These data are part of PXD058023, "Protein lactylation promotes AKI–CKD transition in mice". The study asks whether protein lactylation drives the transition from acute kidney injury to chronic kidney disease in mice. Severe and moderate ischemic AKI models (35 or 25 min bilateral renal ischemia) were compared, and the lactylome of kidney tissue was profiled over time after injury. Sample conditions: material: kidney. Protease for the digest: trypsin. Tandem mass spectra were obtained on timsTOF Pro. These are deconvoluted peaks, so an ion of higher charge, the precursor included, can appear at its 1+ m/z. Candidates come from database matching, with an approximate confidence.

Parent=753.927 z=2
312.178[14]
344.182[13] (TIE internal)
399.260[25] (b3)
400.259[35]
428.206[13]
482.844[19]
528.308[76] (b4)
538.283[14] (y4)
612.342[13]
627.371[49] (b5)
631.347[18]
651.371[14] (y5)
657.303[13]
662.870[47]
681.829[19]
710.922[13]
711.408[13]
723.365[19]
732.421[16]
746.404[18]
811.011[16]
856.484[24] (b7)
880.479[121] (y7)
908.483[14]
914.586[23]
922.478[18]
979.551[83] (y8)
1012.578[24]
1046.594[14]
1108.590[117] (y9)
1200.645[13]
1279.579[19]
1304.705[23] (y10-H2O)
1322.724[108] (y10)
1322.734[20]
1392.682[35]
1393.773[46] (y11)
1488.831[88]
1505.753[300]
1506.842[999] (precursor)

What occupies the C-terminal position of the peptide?
Lysine, symbol K.

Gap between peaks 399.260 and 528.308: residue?
Delta = 129.048; match: glutamate (E) (residue mass 129.043).

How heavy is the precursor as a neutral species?
Multiplying (m/z − 1.00728) by 2 gives a neutral mass of 1505.839 Da.

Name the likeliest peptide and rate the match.
1. IAK[+86.0368]EVQTIEVYK	high